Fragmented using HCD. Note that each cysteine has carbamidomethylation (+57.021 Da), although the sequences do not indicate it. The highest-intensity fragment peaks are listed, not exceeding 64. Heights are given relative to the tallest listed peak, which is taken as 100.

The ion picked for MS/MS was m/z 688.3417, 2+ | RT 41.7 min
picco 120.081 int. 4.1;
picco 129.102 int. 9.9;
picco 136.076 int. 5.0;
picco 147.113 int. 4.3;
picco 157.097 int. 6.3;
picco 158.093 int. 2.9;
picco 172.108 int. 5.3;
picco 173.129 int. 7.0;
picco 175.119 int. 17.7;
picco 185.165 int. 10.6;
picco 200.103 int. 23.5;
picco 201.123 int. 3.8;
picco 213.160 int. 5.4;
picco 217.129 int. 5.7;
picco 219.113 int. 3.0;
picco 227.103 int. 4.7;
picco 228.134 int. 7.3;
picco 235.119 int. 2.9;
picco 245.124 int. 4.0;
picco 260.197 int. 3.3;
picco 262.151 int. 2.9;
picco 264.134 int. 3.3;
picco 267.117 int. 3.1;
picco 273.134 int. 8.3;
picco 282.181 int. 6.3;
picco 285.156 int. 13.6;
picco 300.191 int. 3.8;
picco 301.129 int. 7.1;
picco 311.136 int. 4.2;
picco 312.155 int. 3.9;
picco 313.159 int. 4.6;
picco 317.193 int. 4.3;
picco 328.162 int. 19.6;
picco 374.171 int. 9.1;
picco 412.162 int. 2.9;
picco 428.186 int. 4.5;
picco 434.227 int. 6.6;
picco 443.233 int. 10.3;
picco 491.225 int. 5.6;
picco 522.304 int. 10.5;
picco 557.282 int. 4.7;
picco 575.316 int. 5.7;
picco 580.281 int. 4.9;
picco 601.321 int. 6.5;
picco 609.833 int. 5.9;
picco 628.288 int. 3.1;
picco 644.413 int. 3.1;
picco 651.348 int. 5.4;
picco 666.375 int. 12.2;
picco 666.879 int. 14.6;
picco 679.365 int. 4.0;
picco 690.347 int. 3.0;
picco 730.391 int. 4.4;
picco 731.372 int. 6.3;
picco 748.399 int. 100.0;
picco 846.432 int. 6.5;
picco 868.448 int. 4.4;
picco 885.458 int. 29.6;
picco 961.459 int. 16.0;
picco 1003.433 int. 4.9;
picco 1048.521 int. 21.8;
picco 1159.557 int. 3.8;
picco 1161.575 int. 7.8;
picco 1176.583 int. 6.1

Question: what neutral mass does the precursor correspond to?
It is 1374.669 Da, since (m/z − 1.00728) × 2 gives that value.

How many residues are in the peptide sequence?
11 amino acid residues.

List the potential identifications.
{"(+43.01)-GVQYHPEFLSR": 0.99}

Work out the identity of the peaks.
| m/z | ion |
|---|---|
| 175.12 | y1 |
| 262.15 | y2 |
| 522.30 | y4 |
| 651.35 | y5 |
| 748.40 | y6 |
| 885.46 | y7 |
| 443.23 | y7^2+ |
| 1048.52 | y8 |
| 1176.58 | y9 |
| 200.10 | b2 |
| 328.16 | b3 |
| 491.23 | b4 |
| 628.29 | b5 |
| 158.09 | y1-NH3 |
| 245.12 | y2-NH3 |
| 730.39 | y6-H2O |
| 731.37 | y6-NH3 |
| 434.23 | y7-H2O^2+ |
| 1159.56 | y9-NH3 |
| 580.28 | y9-NH3^2+ |
| 311.14 | b3-NH3 |
| 172.11 | a2 |
| 173.13 | internal-LS-CO |
| 201.12 | internal-LS |
| 227.10 | internal-PE |
| 228.13 | internal-VQ |
| 235.12 | internal-HP |
| 273.13 | internal-YH-CO |
| 301.13 | internal-YH |
| 374.17 | internal-PEF |
| 120.08 | imm(F) |
| 136.08 | imm(Y) |

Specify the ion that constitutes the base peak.
The m/z 748.399 peak is y6, meaning the last 6 residues (PEFLSR), charge 1+.